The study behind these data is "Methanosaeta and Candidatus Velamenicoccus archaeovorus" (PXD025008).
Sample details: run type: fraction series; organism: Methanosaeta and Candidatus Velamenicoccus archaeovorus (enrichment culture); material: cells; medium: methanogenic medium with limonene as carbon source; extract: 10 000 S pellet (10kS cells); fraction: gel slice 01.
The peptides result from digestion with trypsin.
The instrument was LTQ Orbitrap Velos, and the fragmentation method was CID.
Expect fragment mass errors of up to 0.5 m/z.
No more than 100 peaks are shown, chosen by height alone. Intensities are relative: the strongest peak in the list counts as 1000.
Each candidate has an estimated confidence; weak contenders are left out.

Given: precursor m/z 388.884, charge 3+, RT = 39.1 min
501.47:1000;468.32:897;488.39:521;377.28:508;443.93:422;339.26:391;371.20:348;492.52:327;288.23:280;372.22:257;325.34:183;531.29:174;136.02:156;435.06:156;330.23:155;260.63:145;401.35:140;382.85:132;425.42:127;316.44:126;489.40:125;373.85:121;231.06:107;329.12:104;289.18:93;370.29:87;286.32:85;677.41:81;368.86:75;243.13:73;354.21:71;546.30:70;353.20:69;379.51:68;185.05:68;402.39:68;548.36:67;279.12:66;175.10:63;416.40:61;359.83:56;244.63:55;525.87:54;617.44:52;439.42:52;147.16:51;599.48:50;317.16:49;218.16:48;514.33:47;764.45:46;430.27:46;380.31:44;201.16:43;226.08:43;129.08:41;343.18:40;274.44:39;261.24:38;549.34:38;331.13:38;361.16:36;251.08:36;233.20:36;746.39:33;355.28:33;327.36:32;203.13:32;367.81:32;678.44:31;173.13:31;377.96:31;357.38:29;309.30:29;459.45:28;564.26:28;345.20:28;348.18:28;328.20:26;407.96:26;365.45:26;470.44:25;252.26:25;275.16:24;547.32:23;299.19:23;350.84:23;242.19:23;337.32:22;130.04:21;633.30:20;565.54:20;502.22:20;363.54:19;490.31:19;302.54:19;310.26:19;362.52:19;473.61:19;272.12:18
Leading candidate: YDRIESLIR, 0.99
Formula: C51H85N15O16
Cleavages seen: 7 of 8
Observed mass: 1163.630 Da
Stretches of unproven order: R3-I4
Fragment matches: 136.02 is imm. Y, 175.10 is y1, 279.12 is b2, 288.23 is y2, 330.23 is b5-H2O 2+, 339.26 is b5 2+, 373.85 is b6-H2O 2+, 382.85 is b6 2+, 401.35 is y3, 435.06 is b3 or y7-H2O 2+, 443.93 is y7 2+, 488.39 is y4, 489.40 is y4 isotope, 492.52 is y8-H2O 2+, 501.47 is y8 2+, 548.36 is b4, 617.44 is y5, 677.41 is b5, 678.44 is b5 isotope, 764.45 is b6